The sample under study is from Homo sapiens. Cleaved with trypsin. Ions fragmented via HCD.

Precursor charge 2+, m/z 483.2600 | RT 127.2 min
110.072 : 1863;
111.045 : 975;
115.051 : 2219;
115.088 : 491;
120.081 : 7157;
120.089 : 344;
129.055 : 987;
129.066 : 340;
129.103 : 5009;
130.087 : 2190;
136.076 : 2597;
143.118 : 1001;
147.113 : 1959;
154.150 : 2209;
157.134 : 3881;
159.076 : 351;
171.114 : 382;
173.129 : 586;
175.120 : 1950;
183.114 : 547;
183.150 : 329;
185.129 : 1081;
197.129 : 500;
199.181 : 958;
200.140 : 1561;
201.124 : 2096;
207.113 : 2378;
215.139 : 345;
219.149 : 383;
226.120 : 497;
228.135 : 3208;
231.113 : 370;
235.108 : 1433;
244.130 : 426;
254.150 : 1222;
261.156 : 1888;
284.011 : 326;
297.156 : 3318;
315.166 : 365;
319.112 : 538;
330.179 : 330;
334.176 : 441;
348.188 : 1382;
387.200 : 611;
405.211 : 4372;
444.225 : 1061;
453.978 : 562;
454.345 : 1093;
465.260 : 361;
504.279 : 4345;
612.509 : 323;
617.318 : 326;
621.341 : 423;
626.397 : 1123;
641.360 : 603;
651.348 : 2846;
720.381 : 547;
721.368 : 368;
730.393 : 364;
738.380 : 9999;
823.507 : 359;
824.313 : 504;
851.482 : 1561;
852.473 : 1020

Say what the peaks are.
- y1, 147.113
- y2, 261.156
- y3, 348.188
- y4, 405.211
- y5, 504.279
- y6, 651.348
- y7, 738.380
- b1, 115.051
- b2, 228.135
- b3, 315.166
- y1-H2O, 129.103
- y1-NH3, 130.087
- y2-NH3, 244.130
- y3-H2O, 330.179
- y4-H2O, 387.200
- b3-H2O, 297.156
- b4-H2O, 444.225
- a2, 200.140
- IS-CO internal, 173.129
- IS-H2O internal, 183.114
- IS internal, 201.124
- SF-CO internal, 207.113
- SF internal, 235.108
- SFV internal, 334.176
- imm. F, 120.081

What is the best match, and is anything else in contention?
[+43.0058]-AISFVGSNK 0.90

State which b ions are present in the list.
b1, b2 and b3.

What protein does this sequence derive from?
Methylmalonate-semialdehyde/malonate-semialdehyde dehydrogenase [acylating], mitochondrial (ALDH6A1, Q02252), residues 256 to 264.

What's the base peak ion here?
You are looking at y7 at m/z 738.380, which corresponds to the last 7 residues (SFVGSNK), charge 1+.

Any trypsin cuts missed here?
Count: 0.